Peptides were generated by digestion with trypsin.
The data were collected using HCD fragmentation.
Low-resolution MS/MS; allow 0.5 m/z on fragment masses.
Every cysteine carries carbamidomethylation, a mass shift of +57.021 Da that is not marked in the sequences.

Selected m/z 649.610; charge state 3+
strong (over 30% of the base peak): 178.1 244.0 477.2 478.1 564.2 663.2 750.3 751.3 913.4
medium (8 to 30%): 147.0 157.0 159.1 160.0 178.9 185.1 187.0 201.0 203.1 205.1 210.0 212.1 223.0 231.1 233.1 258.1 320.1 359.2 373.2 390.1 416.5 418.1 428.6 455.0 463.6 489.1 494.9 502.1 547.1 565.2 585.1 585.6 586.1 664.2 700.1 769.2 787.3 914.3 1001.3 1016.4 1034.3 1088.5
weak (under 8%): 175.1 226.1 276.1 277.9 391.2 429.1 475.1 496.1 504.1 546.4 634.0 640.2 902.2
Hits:
1. DDKHFGCSSYSVSSNEK	99%
Chemical formula: C80H119N23O32S
Intensity explained: 48%
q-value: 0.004
Stretches of unproven order: F5-G6, C7-S9
Peak assignments: 147.0 y_1 +K, 276.1 y_2 +E, 390.1 y_3 +N, 477.2 y_4 +S, 564.2 y_5 +S, 663.2 y_6 +V, 750.3 y_7 +S, 913.4 y_8 +Y, 231.1 b_2 +DD, 359.2 b_3 +K, 496.1 b_4 +H, 700.1 b_6 +FG, 1034.3 b_9 +CSS, 429.1 b_11^3 +YS, 258.1 y_2-18, 547.1 y_5-17, 1016.4 b_9-18, 203.1 a_2, 565.2 y_5 isotope, 664.2 y_6 isotope, 751.3 y_7 isotope, 914.3 y_8 isotope